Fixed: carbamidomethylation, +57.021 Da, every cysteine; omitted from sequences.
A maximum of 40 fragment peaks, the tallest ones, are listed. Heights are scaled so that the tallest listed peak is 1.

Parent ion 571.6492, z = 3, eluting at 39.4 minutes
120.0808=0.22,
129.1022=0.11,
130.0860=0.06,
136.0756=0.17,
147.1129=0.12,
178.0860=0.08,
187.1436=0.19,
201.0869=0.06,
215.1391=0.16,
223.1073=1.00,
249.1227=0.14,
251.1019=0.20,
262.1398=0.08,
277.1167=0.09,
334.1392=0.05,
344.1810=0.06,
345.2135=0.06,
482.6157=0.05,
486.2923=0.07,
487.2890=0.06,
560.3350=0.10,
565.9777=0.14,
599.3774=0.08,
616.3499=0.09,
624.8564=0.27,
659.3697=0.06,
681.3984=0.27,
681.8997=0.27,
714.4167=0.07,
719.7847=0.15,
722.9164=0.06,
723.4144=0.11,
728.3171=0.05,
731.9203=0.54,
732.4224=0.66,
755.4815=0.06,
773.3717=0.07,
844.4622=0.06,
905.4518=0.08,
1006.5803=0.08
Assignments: 147.1129 = y1 +K, 599.3774 = y5, 755.4815 = y6 +R, 1006.5803 = y8 +NH, 560.3350 = y9++ +I, 624.8564 = y10++ +E, 681.3984 = y11++ +I, 731.9203 = y12++ +T, 251.1019 = b2 +SY, 129.1022 = y1-H2O, 130.0860 = y1-NH3, 722.9164 = y12-H2O++, 723.4144 = y12-NH3++, 334.1392 = b3-H2O, 223.1073 = a2, 565.9777 = p-NH3+++, 187.1436 = internal TI-CO, 215.1391 = internal TI, 344.1810 = internal TIE, 136.0756 = imm Y, 681.8997 = y11++ isotope, 732.4224 = y12++ isotope
Top hit: SYTIEINHRPLLEK (very high)
Elemental formula: C77H125N21O23
Theoretical neutral mass: 1711.9257 Da
Error: +0.0 ppm
Share of listed intensity explained: 76%
Bonds covered: 8 of 13
From protein: Outer kinetochore KNL1 complex subunit KNL1 (KNL1, Q8NG31)
Measured neutral mass: 1711.926 Da

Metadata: In terms of species, the sample is from Homo sapiens. Proteins were subjected to digestion with trypsin. These are HCD spectra.